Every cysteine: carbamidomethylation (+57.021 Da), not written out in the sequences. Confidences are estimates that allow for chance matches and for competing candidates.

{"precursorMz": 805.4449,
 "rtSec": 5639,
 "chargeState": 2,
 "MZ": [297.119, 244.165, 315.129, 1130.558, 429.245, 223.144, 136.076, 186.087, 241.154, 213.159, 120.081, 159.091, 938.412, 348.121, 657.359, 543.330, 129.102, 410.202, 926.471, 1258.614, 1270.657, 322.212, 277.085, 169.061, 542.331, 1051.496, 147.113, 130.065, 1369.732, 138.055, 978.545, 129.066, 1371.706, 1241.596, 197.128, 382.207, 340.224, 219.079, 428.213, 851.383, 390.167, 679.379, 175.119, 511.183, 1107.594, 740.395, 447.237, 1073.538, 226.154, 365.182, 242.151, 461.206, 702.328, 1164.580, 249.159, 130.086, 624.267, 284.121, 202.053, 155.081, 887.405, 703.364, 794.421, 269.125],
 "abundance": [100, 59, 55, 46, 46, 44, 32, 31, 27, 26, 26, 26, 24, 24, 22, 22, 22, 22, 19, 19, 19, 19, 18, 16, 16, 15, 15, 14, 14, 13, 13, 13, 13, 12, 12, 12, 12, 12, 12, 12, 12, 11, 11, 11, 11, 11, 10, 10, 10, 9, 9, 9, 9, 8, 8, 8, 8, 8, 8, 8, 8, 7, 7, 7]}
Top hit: (+26)-ITVYEALNHPWLK, 75%
Marked peaks:
129.10,y1-H2O
130.09,y1-NH3
136.08,immonium Y
147.11,y1
159.09,immonium W
213.16,a2
223.14,b2-H2O
241.15,b2
322.21,b3-H2O
340.22,b3
428.21,int EALN
429.25,y3-NH3
543.33,y4
703.36,b6
794.42,y6
978.55,y8
1107.59,y9
1270.66,y10
1369.73,y11

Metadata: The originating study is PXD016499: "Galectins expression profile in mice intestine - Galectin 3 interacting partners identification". The sample derives from Mus musculus. Experimental condition: strain: C57BL/6; material: jejunum enterocytes. enzyme=trypsin. The experiment used HCD for fragmentation.